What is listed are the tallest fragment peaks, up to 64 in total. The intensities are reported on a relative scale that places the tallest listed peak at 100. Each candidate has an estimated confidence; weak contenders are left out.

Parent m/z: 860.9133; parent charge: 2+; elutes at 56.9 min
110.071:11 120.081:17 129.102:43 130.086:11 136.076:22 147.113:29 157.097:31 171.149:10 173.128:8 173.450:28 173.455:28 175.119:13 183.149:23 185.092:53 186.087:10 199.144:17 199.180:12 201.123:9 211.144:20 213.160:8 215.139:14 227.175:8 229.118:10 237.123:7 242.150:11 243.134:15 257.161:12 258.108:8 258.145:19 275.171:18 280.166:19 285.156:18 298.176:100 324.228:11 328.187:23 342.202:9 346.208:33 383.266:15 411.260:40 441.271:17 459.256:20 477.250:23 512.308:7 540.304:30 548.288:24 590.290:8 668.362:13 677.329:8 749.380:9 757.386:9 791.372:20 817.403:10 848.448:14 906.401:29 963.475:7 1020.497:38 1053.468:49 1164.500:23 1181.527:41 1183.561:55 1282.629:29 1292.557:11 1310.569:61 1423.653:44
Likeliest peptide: SPILEQFDNEAMAQK
Estimated probability: 99%
Next best: none close
PTMs: none | Chemical formula: C74H117N19O26S | Monoisotopic mass: 1719.8138 Da | Matched intensity: 68% | Cleavages seen: 14 of 14 | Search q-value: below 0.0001 | Source protein: YkgG-like protein (SMUL_1317, A0AA86DXW8) | Position in protein: 52-66 | Observed mass: 1719.812 Da | Order taken from the database: none
Assigned peaks: imm F = 120.081, y1-H2O = 129.102, y1-NH3 = 130.086, y1 = 147.113, a2 = 157.097, internal PI-CO = 183.149, b2 = 185.092, internal IL-CO = 199.180, internal PI = 211.144, internal LE-CO = 215.139, internal IL = 227.175, internal LE = 243.134, y2-H2O = 257.161, internal EQ = 258.108, y2-NH3 = 258.145, y2 = 275.171, b3-H2O = 280.166, b3 = 298.176, internal PIL = 324.228, y3 = 346.208, a4 = 383.266, b4 = 411.260, y4 = 477.250, a5 = 512.308, b5 = 540.304, y5 = 548.288, b6 = 668.362, y6 = 677.329, y7 = 791.372, y14 2+ = 817.403, y8 = 906.401, y9 = 1053.468, y10-NH3 = 1164.500, y10 = 1181.527, y11-H2O = 1292.557, y11 = 1310.569, y12 = 1423.653

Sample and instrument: The study covers Sulfurospirillum multivorans and Sulfurospirillum cavolei NBRC 109482. Proteomics of Sulfurospirillum multivorans and Sulfurospirillum cavolei to study fermentative hydrogen production. Cells were grown on pyruvate alone (fermentation) or pyruvate with fumarate as electron acceptor (respiration), and their proteomes were compared to identify the hydrogenase and enzymes involved in fermentation. Experimental condition: material: cells; extract: crude extract, short SDS gel cleanup. Peptides were generated by digestion with trypsin. For these measurements the instrument was Orbitrap Fusion and fragmentation was done by HCD.